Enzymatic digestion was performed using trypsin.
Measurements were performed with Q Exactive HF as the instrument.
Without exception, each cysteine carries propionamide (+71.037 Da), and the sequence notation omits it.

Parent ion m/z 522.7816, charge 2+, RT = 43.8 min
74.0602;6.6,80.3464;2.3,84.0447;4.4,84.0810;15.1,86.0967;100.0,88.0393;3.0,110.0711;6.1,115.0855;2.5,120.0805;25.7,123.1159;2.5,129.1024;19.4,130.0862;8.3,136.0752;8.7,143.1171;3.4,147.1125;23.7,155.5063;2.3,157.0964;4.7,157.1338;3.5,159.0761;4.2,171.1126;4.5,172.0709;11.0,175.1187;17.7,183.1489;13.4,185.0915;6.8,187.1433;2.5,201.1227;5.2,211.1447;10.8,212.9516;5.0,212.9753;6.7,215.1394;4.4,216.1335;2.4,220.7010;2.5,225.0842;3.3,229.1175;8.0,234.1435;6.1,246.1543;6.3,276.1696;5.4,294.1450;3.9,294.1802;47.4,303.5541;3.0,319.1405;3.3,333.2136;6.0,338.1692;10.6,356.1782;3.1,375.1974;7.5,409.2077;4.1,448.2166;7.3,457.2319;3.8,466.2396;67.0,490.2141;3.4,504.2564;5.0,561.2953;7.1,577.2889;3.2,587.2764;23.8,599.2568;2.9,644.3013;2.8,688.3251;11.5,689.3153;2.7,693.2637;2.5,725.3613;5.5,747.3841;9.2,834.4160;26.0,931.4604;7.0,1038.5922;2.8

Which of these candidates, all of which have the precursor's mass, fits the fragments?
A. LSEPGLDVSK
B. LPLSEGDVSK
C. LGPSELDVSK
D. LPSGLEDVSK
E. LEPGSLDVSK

D
Matched b and y fragment ions: 6 for A, 7 for B, 6 for C, 9 for D and 5 for E.

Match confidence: confident
Fragment matches: L/I immonium = 86.0967 | y9++ = 466.2396 | y8+ = 834.4160 | y1+ = 147.1125 | y1-H2O+ = 129.1024 | K-NH3 immonium = 84.0810 | a2+ = 183.1489 | b2+ = 211.1447 | y7+ = 747.3841 | y1-NH3+ = 130.0862 | y9+ = 931.4604 | internal-PS = 185.0915 | y2+ = 234.1435 | y3+ = 333.2136 | internal-PS-CO = 157.0964 | internal-GL = 171.1126 | E-H2O immonium = 84.0447 | y8-NH3++ = 409.2077 | y9-H2O++ = 457.2319 | internal-GL-CO = 143.1171 | y5+ = 577.2889 | D immonium = 88.0393 | y2-H2O+ = 216.1335